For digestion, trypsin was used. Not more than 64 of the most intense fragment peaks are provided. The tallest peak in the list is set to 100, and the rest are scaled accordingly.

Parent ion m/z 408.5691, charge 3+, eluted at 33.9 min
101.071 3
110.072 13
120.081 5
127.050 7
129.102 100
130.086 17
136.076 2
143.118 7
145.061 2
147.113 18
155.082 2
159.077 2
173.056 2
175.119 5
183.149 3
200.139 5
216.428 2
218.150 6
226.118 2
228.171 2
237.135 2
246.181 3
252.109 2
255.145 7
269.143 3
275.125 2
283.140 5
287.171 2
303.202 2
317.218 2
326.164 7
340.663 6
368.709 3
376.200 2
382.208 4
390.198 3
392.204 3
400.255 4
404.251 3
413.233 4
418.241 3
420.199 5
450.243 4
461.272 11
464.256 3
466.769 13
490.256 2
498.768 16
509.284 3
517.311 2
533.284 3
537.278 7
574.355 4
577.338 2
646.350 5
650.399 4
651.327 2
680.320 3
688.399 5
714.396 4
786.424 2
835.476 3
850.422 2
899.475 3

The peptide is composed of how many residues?
Peptide length = 11 residues.

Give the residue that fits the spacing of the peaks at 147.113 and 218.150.
Gap of 71.037 observed, consistent with residue mass 71.037 for alanine (A).

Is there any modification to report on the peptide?
Yes. Modification list: oxidation on M8.

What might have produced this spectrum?
VKPGQHIM(+15.99)VAK - 99%

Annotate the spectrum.
imm Q 101.071, imm H 110.072, y1-H2O 129.102, y1-NH3 130.086, y1 147.113, y2-H2O 200.139, y2 218.150, b2 228.171, int. PGQ 283.140, y3 317.218, y4-CH4SO 400.255, y8-CH4SO^2+ 418.241, int. PGQH 420.199, y8^2+ 450.243, y4 464.256, y9-CH4SO^2+ 466.769, y9-NH3^2+ 490.256, y9^2+ 498.768, int. PGQHI 533.284, y5 577.338, y6-CH4SO 650.399, int. PGQHIM(+15.99) 680.320, y6 714.396, y8-CH4SO 835.476, y8 899.475

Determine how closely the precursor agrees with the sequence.
Calculation gives m/z 408.5691, hence an error of -0.1 ppm.